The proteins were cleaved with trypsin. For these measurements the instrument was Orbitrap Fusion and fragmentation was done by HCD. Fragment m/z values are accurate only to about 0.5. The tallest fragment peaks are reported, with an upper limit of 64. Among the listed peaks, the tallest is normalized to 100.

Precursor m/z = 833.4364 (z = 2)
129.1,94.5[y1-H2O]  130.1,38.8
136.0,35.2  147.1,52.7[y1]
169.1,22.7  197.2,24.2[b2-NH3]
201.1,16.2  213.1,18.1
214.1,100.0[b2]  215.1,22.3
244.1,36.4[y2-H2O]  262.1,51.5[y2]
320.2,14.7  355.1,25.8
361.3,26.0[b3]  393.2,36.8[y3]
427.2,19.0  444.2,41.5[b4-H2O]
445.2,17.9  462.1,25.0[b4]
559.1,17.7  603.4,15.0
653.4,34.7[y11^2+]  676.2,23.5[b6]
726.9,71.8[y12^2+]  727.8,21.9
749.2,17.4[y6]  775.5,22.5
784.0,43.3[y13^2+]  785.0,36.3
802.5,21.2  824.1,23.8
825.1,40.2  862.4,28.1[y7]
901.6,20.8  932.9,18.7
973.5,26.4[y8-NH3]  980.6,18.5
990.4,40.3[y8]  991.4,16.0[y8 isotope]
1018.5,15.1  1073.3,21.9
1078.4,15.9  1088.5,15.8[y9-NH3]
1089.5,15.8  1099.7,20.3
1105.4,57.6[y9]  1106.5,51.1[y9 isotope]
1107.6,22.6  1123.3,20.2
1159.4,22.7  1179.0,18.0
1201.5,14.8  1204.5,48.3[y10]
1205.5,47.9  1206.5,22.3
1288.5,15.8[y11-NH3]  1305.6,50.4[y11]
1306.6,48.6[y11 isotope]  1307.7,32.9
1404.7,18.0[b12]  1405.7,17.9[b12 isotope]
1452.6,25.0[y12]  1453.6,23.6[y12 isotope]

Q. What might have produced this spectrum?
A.
- VNFTVDQIRSIMDK: 95%

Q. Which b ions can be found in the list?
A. b2, b3, b4, b6 and b12.

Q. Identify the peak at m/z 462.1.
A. m/z 462.1 represents b4, namely the first 4 residues (VNFT), charge 1+.

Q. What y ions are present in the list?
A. y1, y2, y3, y6, y7, y8, y9, y10, y11, y12 and y13.